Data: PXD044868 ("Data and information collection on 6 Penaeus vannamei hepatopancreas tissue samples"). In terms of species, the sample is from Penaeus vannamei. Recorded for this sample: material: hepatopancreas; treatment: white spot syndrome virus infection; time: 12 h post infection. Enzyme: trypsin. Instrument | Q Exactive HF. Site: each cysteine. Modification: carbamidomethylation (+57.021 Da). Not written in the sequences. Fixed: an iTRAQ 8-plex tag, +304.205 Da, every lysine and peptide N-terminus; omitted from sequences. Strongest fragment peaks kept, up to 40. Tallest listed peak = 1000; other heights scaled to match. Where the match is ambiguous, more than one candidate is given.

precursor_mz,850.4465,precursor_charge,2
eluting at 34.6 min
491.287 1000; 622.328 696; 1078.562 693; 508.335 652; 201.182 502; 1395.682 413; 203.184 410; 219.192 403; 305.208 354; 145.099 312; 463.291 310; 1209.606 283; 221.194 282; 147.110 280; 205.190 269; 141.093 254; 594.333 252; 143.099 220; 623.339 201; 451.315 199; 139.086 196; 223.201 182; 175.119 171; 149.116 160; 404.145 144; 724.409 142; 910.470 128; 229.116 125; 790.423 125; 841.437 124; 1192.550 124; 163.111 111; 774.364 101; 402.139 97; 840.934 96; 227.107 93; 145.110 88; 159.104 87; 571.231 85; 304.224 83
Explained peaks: 305.208: intact tag, 451.315: y1, 463.291: a1, 491.287: b1, 508.335: y2, 571.231: int PAGETD, 594.333: a2, 622.328: b2, 724.409: y4, 790.423: b4, 841.437: p-H2O(2+), 910.470: y6, 1078.562: y8, 1192.550: b8, 1209.606: y9
What it could be:
#1 WMPAGETDGK | 99%
Theoretical neutral mass: 1698.8861 Da; Matched intensity: 49%; Backbone bonds with an ion: 6 of 9; Protein match: Projectin (C7M84_009914, A0A423T5F8); Protein positions: 1571-1580; Taxon: Penaeus vannamei; Neutral mass: 1698.878 Da